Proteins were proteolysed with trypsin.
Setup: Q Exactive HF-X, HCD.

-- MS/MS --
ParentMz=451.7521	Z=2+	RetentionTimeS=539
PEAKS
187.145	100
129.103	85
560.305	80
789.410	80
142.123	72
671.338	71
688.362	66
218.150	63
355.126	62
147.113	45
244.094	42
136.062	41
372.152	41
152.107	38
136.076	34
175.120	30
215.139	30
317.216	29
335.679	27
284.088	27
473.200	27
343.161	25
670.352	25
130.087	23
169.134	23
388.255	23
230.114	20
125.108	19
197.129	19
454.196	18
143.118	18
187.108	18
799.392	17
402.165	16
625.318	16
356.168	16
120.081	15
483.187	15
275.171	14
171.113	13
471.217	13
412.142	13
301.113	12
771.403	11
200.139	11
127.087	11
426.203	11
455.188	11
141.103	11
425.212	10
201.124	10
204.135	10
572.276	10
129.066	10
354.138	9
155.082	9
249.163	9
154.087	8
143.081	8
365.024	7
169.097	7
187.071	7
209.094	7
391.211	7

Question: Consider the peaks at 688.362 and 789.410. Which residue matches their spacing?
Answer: The residue mass of threonine (T) is 101.048, which matches the gap of 101.048.

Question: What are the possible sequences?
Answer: LTQD(+57.02)AVAK - 90%

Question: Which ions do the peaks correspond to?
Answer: y1-H2O+ = 129.103, y1-NH3+ = 130.087, AV-CO internal = 143.118, y1+ = 147.113, AV internal = 171.113, a2+ = 187.145, b2-H2O+ = 197.129, y2-H2O+ = 200.139, y2-NH3+ = 201.124, b2+ = 215.139, y2+ = 218.150, TQ internal = 230.114, D(+57.02)A internal = 244.094, QD(+57.02) internal = 301.113, y3+ = 317.216, y6-H2O++ = 335.679, D(+57.02)AV internal = 343.161, QD(+57.02)A internal = 372.152, y4+ = 388.255, TQD(+57.02) internal = 402.165, QD(+57.02)AV internal = 471.217, TQD(+57.02)A internal = 473.200, y5+ = 560.305, y6-H2O+ = 670.352, y6-NH3+ = 671.338, y6+ = 688.362, y7-H2O+ = 771.403, y7+ = 789.410

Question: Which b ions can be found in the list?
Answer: b2.

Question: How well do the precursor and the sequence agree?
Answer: From the calculated m/z, 451.7507, an error of +3.0 ppm follows.

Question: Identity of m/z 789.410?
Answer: The signal at m/z 789.410 is annotated y7+: the last 7 residues (TQDAVAK), charge 1+.